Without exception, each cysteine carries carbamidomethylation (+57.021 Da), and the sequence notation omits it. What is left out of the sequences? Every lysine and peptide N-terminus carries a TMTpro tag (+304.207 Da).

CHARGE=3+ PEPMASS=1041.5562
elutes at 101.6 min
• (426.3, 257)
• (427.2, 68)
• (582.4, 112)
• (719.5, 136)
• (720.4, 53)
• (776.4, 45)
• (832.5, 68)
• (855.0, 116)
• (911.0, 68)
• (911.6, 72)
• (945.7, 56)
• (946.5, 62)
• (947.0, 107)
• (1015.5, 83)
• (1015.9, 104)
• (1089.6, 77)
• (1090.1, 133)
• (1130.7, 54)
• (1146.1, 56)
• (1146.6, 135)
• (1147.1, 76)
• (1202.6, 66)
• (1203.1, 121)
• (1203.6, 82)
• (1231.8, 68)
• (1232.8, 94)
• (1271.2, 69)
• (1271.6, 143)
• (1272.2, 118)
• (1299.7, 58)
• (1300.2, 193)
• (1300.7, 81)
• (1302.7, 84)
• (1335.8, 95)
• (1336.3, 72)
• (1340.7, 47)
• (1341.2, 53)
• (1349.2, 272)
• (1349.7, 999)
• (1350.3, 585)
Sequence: ERADEITLCVSELATNALLHGVPPGR (confidence 0.90)
Mods: only the fixed ones | Formula: C128[13C]7H225N37[15N]2O43S | Monoisotopic mass: 3121.6515 Da | Explained intensity: 39% | Source protein: Serine phosphatase RsbU, regulator of sigma subunit (KY5_6159, A0A291QI28) | Protein positions: 19-44 | Precursor neutral mass: 3121.647 Da
Annotation: y4 at 426.3; y4 isotope at 427.2; y6 at 582.4; y7 at 719.5; y7 isotope at 720.4; b4 at 776.4; y8 at 832.5; b13++ at 911.0; y9 at 945.7; b17++ at 1089.6; y11 at 1130.7; b18++ at 1146.1; b19++ at 1203.1; b8 at 1232.8; b20++ at 1271.6; b21++ at 1300.2; y13 at 1302.7; y25-H2O++ at 1336.3; b22++ at 1349.2

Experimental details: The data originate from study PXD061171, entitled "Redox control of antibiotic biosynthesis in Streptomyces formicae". Organism(s): Streptomyces formicae. Recorded for this sample: material: whole-cell biomass; medium: SFM agar; time: 5 days growth. Digest: trypsin. Instrument: Orbitrap Eclipse, CID. Fragment masses are of low resolution, good to about 0.5 m/z.